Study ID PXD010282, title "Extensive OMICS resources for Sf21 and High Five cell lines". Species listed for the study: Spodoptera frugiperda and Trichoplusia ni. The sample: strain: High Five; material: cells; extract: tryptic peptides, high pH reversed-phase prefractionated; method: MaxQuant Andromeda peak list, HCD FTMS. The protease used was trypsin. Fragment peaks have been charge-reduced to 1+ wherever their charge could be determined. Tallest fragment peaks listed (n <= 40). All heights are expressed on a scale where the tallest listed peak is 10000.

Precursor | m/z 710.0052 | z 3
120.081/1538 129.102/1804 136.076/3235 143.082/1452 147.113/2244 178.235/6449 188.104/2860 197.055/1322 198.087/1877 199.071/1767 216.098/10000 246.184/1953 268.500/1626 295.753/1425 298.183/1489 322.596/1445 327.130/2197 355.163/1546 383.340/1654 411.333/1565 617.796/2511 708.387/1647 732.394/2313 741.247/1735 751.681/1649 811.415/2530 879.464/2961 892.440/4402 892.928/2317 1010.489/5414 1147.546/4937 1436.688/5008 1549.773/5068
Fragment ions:
147.113 → y1 +K
246.184 → y2 +V
732.394 → y7
879.464 → y8 +F
1010.489 → y9 +M
1147.546 → y10 +H
617.796 → y11++ +S
1436.688 → y13 +TT
1549.773 → y14 +L
892.440 → y16++ +YA
216.098 → b2 +NT
129.102 → y1-H2O
198.087 → b2-H2O
199.071 → b2-NH3
327.130 → b3-H2O
188.104 → a2
120.081 → immonium F
136.076 → immonium Y
Ranked matches:
1. NTEYALTTSHMFSAEQAVK (prob. 99%)
Mods: none
Formula: C92H142N24O32S
Theoretical neutral mass: 2126.9943 Da
Error: -0.2 ppm
Intensity explained: 68%
Protein: Enoyl-CoA delta isomerase 1, mitochondrial-like (LOC113501327, A0A7E5WC77)
Observed mass: 2126.994 Da
Order not shown by the fragments: N1-T2, Y4-A5, S13-A17